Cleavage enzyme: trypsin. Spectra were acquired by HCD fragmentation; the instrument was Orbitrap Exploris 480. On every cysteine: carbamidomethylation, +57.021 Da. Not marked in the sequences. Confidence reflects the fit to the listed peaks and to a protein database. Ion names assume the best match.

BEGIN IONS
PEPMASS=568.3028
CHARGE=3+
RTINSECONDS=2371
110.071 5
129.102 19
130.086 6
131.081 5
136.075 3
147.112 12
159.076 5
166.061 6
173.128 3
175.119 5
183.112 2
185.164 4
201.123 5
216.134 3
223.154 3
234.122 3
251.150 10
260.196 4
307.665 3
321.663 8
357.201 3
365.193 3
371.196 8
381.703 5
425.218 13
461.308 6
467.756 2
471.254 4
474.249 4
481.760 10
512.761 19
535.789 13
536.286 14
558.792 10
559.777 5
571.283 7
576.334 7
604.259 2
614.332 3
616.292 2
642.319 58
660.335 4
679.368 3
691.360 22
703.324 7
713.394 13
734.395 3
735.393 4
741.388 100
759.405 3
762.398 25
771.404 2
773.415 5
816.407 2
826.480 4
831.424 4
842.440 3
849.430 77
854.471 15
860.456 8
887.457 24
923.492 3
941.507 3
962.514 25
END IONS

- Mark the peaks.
  129.102 is y1-18, 130.086 is y1-17, 131.081 is int(SA-28), 147.112 is y1, 159.076 is int(SA), 173.128 is int(IS-28), 183.112 is int(IS-18), 201.123 is int(IS), 216.134 is int(SK), 321.663 is b6^2+, 371.196 is b7^2+, 381.703 is y7^2+, 425.218 is y8^2+, 461.308 is y4, 471.254 is b9^2+, 481.760 is y9^2+, 571.283 is b5, 576.334 is y5, 642.319 is b6, 691.360 is y6, 713.394 is a7, 741.388 is b7, 762.398 is y7, 826.480 is a8, 831.424 is y8-18, 849.430 is y8, 854.471 is b8, 923.492 is b9-18, 941.507 is b9, 962.514 is y9

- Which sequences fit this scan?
  - VRGEEAVISADDSKVK (99%)